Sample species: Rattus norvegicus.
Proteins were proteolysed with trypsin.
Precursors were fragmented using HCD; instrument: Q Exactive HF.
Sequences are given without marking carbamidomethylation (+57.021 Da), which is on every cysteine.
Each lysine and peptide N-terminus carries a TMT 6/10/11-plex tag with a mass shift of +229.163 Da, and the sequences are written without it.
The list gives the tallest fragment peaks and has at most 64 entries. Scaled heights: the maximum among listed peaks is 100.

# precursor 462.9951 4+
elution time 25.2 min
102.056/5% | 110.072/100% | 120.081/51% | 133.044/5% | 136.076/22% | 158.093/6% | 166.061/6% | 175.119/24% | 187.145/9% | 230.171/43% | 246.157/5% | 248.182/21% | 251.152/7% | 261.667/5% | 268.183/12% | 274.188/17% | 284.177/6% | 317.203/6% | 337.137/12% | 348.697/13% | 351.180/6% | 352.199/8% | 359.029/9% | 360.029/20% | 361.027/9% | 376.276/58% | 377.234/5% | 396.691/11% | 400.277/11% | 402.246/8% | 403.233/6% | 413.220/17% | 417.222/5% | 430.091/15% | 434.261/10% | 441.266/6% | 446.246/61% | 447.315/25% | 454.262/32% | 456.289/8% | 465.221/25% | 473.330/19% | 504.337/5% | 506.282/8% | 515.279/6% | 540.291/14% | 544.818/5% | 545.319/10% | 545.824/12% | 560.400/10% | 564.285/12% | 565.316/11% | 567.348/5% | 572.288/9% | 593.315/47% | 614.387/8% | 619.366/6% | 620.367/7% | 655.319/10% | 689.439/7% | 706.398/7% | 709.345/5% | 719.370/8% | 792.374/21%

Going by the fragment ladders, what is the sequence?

A precursor at m/z 462.9951 with charge 4+ means a neutral mass of 1847.951 Da.

y series read C-terminus first; origin at water plus a proton (19.018):
y1 175.119: +156.101 = R
y2 274.188: +99.069 = V
y3 403.233: +129.045 = E
y4 540.291: +137.058 = H
y5 655.319: +115.028 = D
y6 792.374: +137.055 = H
Interval from the last y ion to the full peptide (MH+): 1056.58 = an unread stretch

Take a proton (1.007) as the start and read the b series from the N-terminus:
b2 446.246: +445.239 = a gap consistent with D + T, or E + S, after taking off the terminal +229.16
b3 593.315: +147.069 = F
b4 706.398: +113.083 = L/I

b 706.398 plus y 792.374 differs from the neutral mass plus two protons by 351.19 = an unread stretch

From these steps alone: <gap 445.239>FL<gap 351.19>HDHEVR. Each L may be isoleucine.

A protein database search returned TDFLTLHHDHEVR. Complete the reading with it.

(+229.16)-TD weighs 445.238, for the gap of 445.239.
TLH weighs 351.191, for the gap of 351.19.
Peptide mass: 1847.948 Da (calculated).

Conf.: 99%
Labelled peaks: {"102.056": "Imm-E", "110.072": "Imm-H", "120.081": "Imm-F", "158.093": "y1-NH3", "175.119": "y1", "230.171": "whole tag", "251.152": "internal-LH", "274.188": "y2", "352.199": "internal-TLH", "396.691": "y6^2", "403.233": "y3", "446.246": "b2", "465.221": "y7^2", "540.291": "y4", "565.316": "a3", "572.288": "y9^2", "593.315": "b3", "655.319": "y5", "706.398": "b4", "792.374": "y6"}